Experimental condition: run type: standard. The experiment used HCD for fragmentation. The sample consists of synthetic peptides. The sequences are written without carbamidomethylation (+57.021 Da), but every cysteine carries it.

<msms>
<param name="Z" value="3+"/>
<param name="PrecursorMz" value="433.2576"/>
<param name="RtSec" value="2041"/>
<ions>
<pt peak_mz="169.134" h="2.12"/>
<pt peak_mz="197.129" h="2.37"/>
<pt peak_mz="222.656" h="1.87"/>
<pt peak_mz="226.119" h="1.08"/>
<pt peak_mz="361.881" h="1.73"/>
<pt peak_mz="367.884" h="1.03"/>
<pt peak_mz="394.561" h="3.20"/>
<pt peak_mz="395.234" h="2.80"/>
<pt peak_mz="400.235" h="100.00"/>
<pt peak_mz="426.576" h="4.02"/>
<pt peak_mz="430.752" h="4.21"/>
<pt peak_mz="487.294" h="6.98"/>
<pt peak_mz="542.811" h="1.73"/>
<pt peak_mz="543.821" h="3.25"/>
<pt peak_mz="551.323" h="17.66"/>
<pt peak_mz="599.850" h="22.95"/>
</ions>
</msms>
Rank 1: VPQLSSLELRR
Certainty: 0.99
Theoretical neutral mass: 1296.7514 Da | Backbone bonds with an ion: 5 of 10 | Observed mass: 1296.751 Da | Order not shown by the fragments: S5-E8, L9-R11
Peak assignments:
* 222.656 = y3++
* 430.752 = y7++
* 487.294 = y8++
* 551.323 = y9++
* 367.884 = y9+++
* 599.850 = y10++
* 400.235 = y10+++
* 197.129 = b2
* 542.811 = y9-NH3++
* 169.134 = a2